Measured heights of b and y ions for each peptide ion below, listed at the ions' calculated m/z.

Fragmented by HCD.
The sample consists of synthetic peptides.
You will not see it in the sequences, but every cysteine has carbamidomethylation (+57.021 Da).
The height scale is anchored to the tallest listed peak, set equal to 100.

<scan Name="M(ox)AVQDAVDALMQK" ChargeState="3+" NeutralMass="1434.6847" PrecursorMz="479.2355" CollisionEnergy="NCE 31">
<peak_mz>138.089 147.113 219.080 260.152 275.171 295.670 318.148 402.718 406.212 446.207 519.296 561.234 590.333 609.313 632.271 705.360 731.339 804.428 846.366 917.403 990.492 1030.487</peak_mz>
<rel>1 14 14 3 14 1 38 1 38 41 21 44 18 5 31 100 9 13 6 3 1 1</rel>
<ann>"y2++" "y1" "b2" "y4++" "y2" "y5++" "b3" "y7++" "y3" "b4" "y4" "b5" "y5" "y11++" "b6" "y6" "b7" "y7" "b8" "b9" "y9" "b10"</ann>
</scan>

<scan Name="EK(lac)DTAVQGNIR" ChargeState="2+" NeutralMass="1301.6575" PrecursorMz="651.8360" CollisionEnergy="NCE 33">
<peak_mz>175.119 288.203 294.167 330.166 343.701 402.246 445.193 459.267 546.241 587.315 587.326 617.278 686.394 716.346 757.432 858.479 973.506 1173.622</peak_mz>
<rel>10 4 1 13 1 3 7 38 2 65 65 3 63 1 49 46 100 1</rel>
<ann>"y1" "y2" "y5++" "b2" "y6++" "y3" "b3" "y4" "b4" "y10++" "y5" "b5" "y6" "b6" "y7" "y8" "y9" "y10"</ann>
</scan>

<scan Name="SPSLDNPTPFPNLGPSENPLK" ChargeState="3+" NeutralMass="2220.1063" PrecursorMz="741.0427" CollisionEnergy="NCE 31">
<peak_mz>147.113 185.092 260.197 272.124 344.187 357.250 385.208 392.714 421.224 471.293 477.766 500.235 583.314 600.335 614.278 656.848 687.367 705.375 711.331 784.420 804.425 812.378 841.441 918.960 954.525 1019.018 1056.500 1068.568 1165.621 1267.595 1312.690 1380.679 1409.742</peak_mz>
<rel>35 17 6 19 1 38 3 41 7 14 1 12 51 8 36 7 8 6 2 85 1 27 100 1 30 2 30 13 37 14 5 1 6</rel>
<ann>"y1" "b2" "y2" "b3" "y6++" "y3" "b4" "y7++" "y8++" "y4" "y9++" "b5" "y11++" "y5" "b6" "y12++" "y6" "y13++" "b7" "y7" "y15++" "b8" "y8" "y17++" "y9" "y19++" "b10" "y10" "y11" "b12" "y12" "b13" "y13"</ann>
</scan>

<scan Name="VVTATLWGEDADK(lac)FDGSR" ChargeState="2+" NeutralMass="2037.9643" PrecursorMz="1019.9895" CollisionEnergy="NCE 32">
<peak_mz>175.119 199.144 262.151 300.192 319.172 371.229 434.199 472.277 581.268 585.361 727.813 771.440 781.384 784.355 828.461 834.879 870.397 889.418 896.411 920.921 957.504 967.448 1072.531 1082.475 1143.568 1211.517 1268.539 1454.618 1458.711 1567.702 1668.750 1739.787 1840.835</peak_mz>
<rel>10 28 4 25 45 8 18 20 19 11 4 12 25 4 6 3 1 1 11 1 1 21 1 21 1 15 100 82 1 16 11 2 3</rel>
<ann>"y1" "b2" "y2" "b3" "y3" "b4" "y4" "b5" "y5" "b6" "y12++" "b7" "y6" "y13++" "b8" "y14++" "y15++" "b16++" "y7" "y16++" "b9" "y8" "b10" "y9" "b11" "y10" "y11" "y12" "b13" "y13" "y14" "y15" "y16"</ann>
</scan>

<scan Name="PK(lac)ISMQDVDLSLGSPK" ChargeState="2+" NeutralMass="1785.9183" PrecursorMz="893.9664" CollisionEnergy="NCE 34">
<peak_mz>147.113 244.166 298.176 331.198 388.219 411.260 498.292 501.303 588.335 629.333 643.818 701.419 757.391 816.446 872.418 915.515 1030.542 1086.514 1158.600 1289.641 1376.673 1489.757</peak_mz>
<rel>10 32 100 8 8 31 12 9 14 2 2 13 3 12 6 11 13 7 14 12 44 34</rel>
<ann>"y1" "y2" "b2" "y3" "y4" "b3" "b4" "y5" "y6" "b5" "b11++" "y7" "b6" "y8" "b7" "y9" "y10" "b9" "y11" "y12" "y13" "y14"</ann>
</scan>

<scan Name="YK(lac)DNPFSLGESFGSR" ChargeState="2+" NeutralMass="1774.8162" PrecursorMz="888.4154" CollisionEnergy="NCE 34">
<peak_mz>175.119 262.151 319.172 364.187 466.241 479.214 553.273 592.291 593.257 682.315 690.309 739.337 852.421 939.453 1086.521 1183.574 1297.617 1412.644</peak_mz>
<rel>14 3 6 30 7 25 21 4 10 7 3 51 27 47 19 100 31 49</rel>
<ann>"y1" "y2" "y3" "b2" "y4" "b3" "y5" "y11++" "b4" "y6" "b5" "y7" "y8" "y9" "y10" "y11" "y12" "y13"</ann>
</scan>

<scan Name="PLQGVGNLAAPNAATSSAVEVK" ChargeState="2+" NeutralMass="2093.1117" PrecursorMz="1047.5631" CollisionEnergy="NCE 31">
<peak_mz>147.113 211.144 246.181 339.203 375.224 396.224 474.292 495.293 545.329 587.309 632.361 658.346 666.357 719.393 779.441 820.441 850.478 878.465 891.478 921.515 942.495 962.515 999.037 1076.558 1173.611 1203.648 1244.648 1274.685 1315.685 1428.769 1462.765 1542.812 1549.797 1599.834 1698.902 1719.902 1755.924</peak_mz>
<rel>13 20 6 43 39 9 16 14 5 10 10 1 2 5 15 9 17 11 2 25 7 3 2 4 100 1 60 7 40 3 2 2 4 2 9 4 10</rel>
<ann>"y1" "b2" "y2" "b3" "y3" "b4" "y4" "b5" "y5" "y12++" "y6" "y14++" "b7" "y7" "b8" "y8" "b9" "y19++" "y9" "b10" "y20++" "y10" "y21++" "y11" "y12" "b13" "y13" "b14" "y14" "y15" "b16" "y16" "b17" "y17" "y18" "b19" "y19"</ann>
</scan>

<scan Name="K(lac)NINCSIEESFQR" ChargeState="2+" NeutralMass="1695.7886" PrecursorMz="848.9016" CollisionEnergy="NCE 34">
<peak_mz>175.119 315.166 428.250 537.278 666.321 795.363 908.447 995.479</peak_mz>
<rel>50 100 34 29 25 41 21 47</rel>
<ann>"y1" "b2" "b3" "y4" "y5" "y6" "y7" "y8"</ann>
</scan>

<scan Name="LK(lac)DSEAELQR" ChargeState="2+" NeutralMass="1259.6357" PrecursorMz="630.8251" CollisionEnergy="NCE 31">
<peak_mz>175.119 303.178 308.674 314.207 416.262 416.712 429.234 474.225 516.266 543.769 545.304 574.283 616.341 645.309 716.346 745.384 832.416 845.389 947.443 1086.531 1147.559</peak_mz>
<rel>11 7 1 31 10 1 12 1 2 1 7 12 19 1 1 9 35 1 100 1 10</rel>
<ann>"y1" "y2" "y5++" "b2" "y3" "y7++" "b3" "y8++" "b4" "b9++" "y4" "y9++" "y5" "b5" "b6" "y6" "y7" "b7" "y8" "b9" "y9"</ann>
</scan>

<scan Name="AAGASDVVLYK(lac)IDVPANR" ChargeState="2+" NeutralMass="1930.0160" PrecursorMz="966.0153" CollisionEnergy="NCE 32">
<peak_mz>136.074 143.081 175.119 200.103 271.140 289.162 358.172 360.199 457.252 473.199 556.320 572.267 671.336 671.347 784.420 784.431 786.419 787.433 866.467 930.497 947.483 984.547 1147.599 1147.611 1260.683 1260.695 1359.763 1375.710 1458.832 1474.779 1573.858 1660.891 1731.928 1859.986</peak_mz>
<rel>6 10 18 21 11 4 11 3 100 14 56 22 36 36 31 31 3 1 1 6 3 30 45 45 40 40 24 1 3 1 4 4 1 1</rel>
<ann>"imm(Y)" "b2" "y1" "b3" "b4" "y2" "b5" "y3" "y4" "b6" "y5" "b7" "b8" "y6" "b9" "y7" "b15++" "y13++" "y15++" "y17++" "b10" "y8" "b11" "y9" "b12" "y10" "y11" "b13" "y12" "b14" "y13" "y14" "y15" "y17"</ann>
</scan>

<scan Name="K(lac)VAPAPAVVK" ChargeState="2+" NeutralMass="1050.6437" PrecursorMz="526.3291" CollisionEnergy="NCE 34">
<peak_mz>147.113 246.181 300.192 318.689 341.218 345.250 371.229 376.737 416.287 468.282 513.340 539.319 584.377 681.429 707.409 752.466 806.477 851.535</peak_mz>
<rel>19 7 39 1 8 5 33 2 1 1 52 2 10 69 4 100 2 15</rel>
<ann>"y1" "y2" "b2" "b6++" "y7++" "y3" "b3" "y8++" "y4" "b4" "y5" "b5" "y6" "y7" "b7" "y8" "b8" "y9"</ann>
</scan>

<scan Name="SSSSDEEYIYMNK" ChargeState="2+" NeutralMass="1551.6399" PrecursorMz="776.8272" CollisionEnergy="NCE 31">
<peak_mz>147.113 175.071 261.156 262.103 349.135 392.196 416.207 464.162 555.260 593.205 668.344 722.247 733.311 831.407 885.311 960.450 1089.492 1204.519 1291.551 1378.583 1465.615</peak_mz>
<rel>43 47 84 8 5 48 5 5 100 3 25 4 2 43 1 27 18 9 14 9 1</rel>
<ann>"y1" "b2" "y2" "b3" "b4" "y3" "y6++" "b5" "y4" "b6" "y5" "b7" "y12++" "y6" "b8" "y7" "y8" "y9" "y10" "y11" "y12"</ann>
</scan>

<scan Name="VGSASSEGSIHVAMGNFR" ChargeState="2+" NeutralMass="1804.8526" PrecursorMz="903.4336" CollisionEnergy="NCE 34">
<peak_mz>157.097 175.119 244.129 315.166 402.198 695.329 794.398 931.457 1188.594 1404.669 1491.701</peak_mz>
<rel>6 90 100 19 7 15 10 15 6 7 35</rel>
<ann>"b2" "y1" "b3" "b4" "b5" "y6" "y7" "y8" "y11" "y13" "y14"</ann>
</scan>

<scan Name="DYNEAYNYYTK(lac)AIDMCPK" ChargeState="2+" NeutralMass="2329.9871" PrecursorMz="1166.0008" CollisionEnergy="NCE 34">
<peak_mz>147.113 244.166 279.098 393.140 522.183</peak_mz>
<rel>42 100 37 30 56</rel>
<ann>"y1" "y2" "b2" "b3" "b4"</ann>
</scan>